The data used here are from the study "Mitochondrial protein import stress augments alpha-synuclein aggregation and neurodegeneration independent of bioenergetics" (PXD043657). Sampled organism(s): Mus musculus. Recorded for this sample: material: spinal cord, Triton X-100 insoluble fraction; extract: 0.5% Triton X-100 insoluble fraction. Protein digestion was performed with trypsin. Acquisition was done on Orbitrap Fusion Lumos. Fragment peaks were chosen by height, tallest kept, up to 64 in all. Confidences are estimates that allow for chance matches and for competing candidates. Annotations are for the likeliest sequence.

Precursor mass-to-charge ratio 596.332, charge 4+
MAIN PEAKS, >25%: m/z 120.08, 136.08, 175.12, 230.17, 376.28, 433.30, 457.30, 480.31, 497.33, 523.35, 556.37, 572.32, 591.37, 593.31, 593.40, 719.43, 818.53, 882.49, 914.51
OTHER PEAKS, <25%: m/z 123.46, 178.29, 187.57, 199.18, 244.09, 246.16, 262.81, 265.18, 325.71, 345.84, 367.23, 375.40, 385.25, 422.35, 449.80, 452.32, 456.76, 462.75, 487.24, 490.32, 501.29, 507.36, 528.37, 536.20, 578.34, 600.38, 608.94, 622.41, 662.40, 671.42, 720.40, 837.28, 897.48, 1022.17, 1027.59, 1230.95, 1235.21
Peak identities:
* 175.12 = y1
* 600.38 = y5
* 671.42 = y6
* 914.51 = y8
* 1027.59 = y9
* 367.23 = b1
* 480.31 = b2
* 593.40 = b3
* 325.71 = b4(2+)
* 456.76 = b6(2+)
* 593.31 = b9(2+)
* 897.48 = y8-17
* 452.32 = a2
* 244.09 = int. GDA
* 120.08 = Imm-F
* 230.17 = whole tag
First choice: [TMT6plex]-HILGFDTGDAVLNEAAQILR
How sure: almost certain
Could also be: none found
Theoretical neutral mass: 2381.2906 Da | Intensity explained: 35% | Backbone bonds with an ion: 11 of 19 | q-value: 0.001 | From protein: RNA transcription, translation and transport factor protein (RTRAF, Q9CQE8) | Protein positions: 186-205 | Taxon: Mus musculus | Residues the ladder does not order: F5-D6, T7-D9, A10-V11, N13-E14, A16-L19